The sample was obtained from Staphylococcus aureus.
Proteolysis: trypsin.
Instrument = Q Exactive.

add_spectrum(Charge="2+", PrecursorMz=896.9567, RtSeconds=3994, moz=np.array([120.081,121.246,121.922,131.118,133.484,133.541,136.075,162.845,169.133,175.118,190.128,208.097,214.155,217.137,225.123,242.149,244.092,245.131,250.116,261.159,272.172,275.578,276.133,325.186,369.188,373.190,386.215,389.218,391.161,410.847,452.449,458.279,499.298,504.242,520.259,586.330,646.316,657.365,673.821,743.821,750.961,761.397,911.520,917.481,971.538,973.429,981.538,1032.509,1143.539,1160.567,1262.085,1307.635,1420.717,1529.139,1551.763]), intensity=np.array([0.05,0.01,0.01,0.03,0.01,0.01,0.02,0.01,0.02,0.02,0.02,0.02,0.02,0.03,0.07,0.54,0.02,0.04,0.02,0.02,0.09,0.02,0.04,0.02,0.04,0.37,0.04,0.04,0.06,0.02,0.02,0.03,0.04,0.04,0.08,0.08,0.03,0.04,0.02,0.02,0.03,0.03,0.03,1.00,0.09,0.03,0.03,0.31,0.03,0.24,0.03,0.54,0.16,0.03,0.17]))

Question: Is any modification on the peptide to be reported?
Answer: None.

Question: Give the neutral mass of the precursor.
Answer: 1791.899 Da; that is (m/z − 1.00728) times 2.

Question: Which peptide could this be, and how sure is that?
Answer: IQMIFQDPYASLNPR, probability 99%

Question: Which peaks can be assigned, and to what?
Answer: y1 (175.118) | y2 (272.172) | y3 (386.215) | y4 (499.298) | y5 (586.330) | y6 (657.365) | y8 (917.481) | y9 (1032.509) | y10 (1160.567) | y11 (1307.635) | y12 (1420.717) | y13 (1551.763) | b2 (242.149) | b3 (373.190) | b6 (761.397) | y3-NH3 (369.188) | y10-NH3 (1143.539) | b2-NH3 (225.123) | a2 (214.155) | int MI-CO (217.137) | int QD (244.092) | int MI (245.131) | int IF (261.159) | int FQ (276.133) | int LNP (325.186) | int IFQ (389.218) | int FQD (391.161) | int IFQD (504.242) | int QMIF (520.259) | int PYASLN (646.316) | Imm-F (120.081) | Imm-Y (136.075)

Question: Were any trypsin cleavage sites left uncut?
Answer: No.